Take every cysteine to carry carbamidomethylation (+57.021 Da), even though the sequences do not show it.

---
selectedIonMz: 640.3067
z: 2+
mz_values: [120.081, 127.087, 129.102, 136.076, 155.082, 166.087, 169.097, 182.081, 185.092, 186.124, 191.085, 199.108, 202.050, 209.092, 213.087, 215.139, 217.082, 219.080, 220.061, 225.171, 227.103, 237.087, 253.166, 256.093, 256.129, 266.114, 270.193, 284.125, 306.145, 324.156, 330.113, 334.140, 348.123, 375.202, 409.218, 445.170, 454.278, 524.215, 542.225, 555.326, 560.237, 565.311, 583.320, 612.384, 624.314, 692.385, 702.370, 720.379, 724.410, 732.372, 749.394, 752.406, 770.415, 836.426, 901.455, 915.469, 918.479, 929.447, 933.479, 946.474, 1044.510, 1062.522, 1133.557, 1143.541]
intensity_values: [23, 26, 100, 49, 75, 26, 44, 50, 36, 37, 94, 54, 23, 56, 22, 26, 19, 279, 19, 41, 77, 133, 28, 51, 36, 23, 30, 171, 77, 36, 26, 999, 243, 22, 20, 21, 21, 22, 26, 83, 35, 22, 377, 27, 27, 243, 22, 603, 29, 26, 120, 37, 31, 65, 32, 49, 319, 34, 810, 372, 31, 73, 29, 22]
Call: RLPSEHPEPW[+31.9898] [90%]
Monoisotopic mass: 1278.5993 Da | Error: -0.4 ppm | Matched intensity: 56% | Cleavages seen: 7 of 9 | From protein: NADH dehydrogenase [ubiquinone] 1 alpha subcomplex subunit 10, mitochondrial (nuo-4, Q21233)
Ion assignments: y2 = 334.14, b6 = 720.38, b5 = 583.32, b8 = 946.47, a8 = 918.48, a6 = 692.39, y1 = 237.09, a5 = 555.33, int(PE) = 227.10, int(PEP-18) = 306.15, int(PE-18) = 209.09, int(PE-28) = 199.11, int(PS) = 185.09, int(PEP) = 324.16, y4 = 560.24, b8-17 = 929.45, b2 = 270.19, b2-17 = 253.17, y4-18 = 542.23, b6-18 = 702.37, b5-18 = 565.31, y3-18 = 445.17, b4 = 454.28, b7^2 = 409.22, int(SE) = 217.08

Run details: The sample was obtained from Caenorhabditis elegans. Conditions of this sample: strain: syp-4::ha(ie29); gfp::cosa-1(meIs8); genotype: HA-tagged SYP-4, GFP-tagged COSA-1; material: meiotic nuclei from germline; time: young adult (48 hours after L1); medium: peptone-enriched nematode growth medium with E. coli OP50; treatment: bait: anti-HA antibody (SYP-4::HA); extract: anti-HA immunoprecipitation, in-gel digestion. Enzyme: chymotrypsin.